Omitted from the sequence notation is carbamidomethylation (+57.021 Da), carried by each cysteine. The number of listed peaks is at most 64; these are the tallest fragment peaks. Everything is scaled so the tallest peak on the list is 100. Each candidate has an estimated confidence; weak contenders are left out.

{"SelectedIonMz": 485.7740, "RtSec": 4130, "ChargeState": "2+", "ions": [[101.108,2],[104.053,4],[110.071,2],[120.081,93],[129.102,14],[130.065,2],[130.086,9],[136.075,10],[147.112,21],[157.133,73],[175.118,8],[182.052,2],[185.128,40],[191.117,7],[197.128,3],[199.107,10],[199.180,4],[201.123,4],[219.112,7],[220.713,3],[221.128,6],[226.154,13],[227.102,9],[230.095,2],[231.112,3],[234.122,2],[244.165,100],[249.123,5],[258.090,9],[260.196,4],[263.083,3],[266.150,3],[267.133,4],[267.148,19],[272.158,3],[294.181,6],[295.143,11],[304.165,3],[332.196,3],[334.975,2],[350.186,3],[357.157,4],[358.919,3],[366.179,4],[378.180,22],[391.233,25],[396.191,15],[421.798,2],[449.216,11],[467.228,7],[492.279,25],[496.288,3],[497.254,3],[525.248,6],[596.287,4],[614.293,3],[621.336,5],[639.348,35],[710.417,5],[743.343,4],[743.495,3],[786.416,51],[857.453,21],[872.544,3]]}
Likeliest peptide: LAFFTFPK 0.99
Modified residues: none | Formula: C51H71N9O10 | Calculated mass: 969.5324 Da | Matched intensity: 80% | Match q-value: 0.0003 | Protein: Regulator of nonsense transcripts 1-like (LOC116299947, A0A6P8IDS2) | Neutral mass: 969.533 Da | Residues the ladder does not order: none
Assigned peaks: 147.112 [y1 +K], 244.165 [y2 +P], 391.233 [y3 +F], 492.279 [y4 +T], 639.348 [y5 +F], 786.416 [y6 +F], 857.453 [y7 +A], 185.128 [b2 +LA], 332.196 [b3 +F], 129.102 [y1-H2O], 130.086 [y1-NH3], 226.154 [y2-H2O], 621.336 [y5-H2O], 157.133 [a2], 191.117 [internal-AF-CO], 219.112 [internal-AF], 221.128 [internal-FT-CO], 231.112 [internal-FT-H2O], 249.123 [internal-FT], 267.148 [internal-FF-CO], 295.143 [internal-FF], 366.179 [internal-AFF], 378.180 [internal-FFT-H2O], 396.191 [internal-FFT], 467.228 [internal-AFFT], 101.108 [imm K], 120.081 [imm F]

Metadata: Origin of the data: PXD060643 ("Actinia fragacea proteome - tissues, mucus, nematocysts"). The sample was prepared from Actinia fragacea. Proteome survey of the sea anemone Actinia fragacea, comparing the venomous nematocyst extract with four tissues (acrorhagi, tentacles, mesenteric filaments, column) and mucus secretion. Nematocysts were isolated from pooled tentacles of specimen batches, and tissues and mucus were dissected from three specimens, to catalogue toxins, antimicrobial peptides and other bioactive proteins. Experimental condition: material: nematocysts; extract: SDT buffer protein extract, trypsin digest. Proteins were subjected to digestion with trypsin. The instrument used was Q Exactive HF.